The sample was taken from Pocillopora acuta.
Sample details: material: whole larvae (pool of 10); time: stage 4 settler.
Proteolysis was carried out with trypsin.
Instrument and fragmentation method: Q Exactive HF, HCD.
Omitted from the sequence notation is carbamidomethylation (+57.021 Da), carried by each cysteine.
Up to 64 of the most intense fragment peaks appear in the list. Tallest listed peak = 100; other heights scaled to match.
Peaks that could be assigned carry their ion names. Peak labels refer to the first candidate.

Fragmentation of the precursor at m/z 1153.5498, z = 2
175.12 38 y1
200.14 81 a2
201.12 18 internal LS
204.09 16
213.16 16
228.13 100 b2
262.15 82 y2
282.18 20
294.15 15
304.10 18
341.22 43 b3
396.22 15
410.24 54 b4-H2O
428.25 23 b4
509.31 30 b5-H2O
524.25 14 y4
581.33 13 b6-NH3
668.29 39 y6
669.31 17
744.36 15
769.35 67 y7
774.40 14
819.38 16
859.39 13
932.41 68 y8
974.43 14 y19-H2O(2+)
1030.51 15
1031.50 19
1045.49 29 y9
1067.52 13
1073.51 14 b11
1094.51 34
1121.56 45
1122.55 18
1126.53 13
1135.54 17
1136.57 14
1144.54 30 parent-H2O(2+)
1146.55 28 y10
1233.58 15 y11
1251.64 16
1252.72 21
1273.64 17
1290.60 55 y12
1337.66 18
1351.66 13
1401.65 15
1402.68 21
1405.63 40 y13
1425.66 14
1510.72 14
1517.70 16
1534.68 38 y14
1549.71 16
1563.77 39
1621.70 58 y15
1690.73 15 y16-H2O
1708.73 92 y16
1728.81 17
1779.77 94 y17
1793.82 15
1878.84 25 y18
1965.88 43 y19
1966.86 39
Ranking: {"NILSVASSEDGSTLYTGSFDSR": "90%"}
Modifications: none
Elemental formula: C97H152N26O39
Calculated monoisotopic mass: 2305.0710 Da
Precursor mass error: +6.1 ppm
Explained intensity: 66%
Bonds covered: 18 of 21
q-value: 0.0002
Neutral mass: 2305.085 Da
Order not shown by the fragments: N1-I2, G17-S18, F19-D20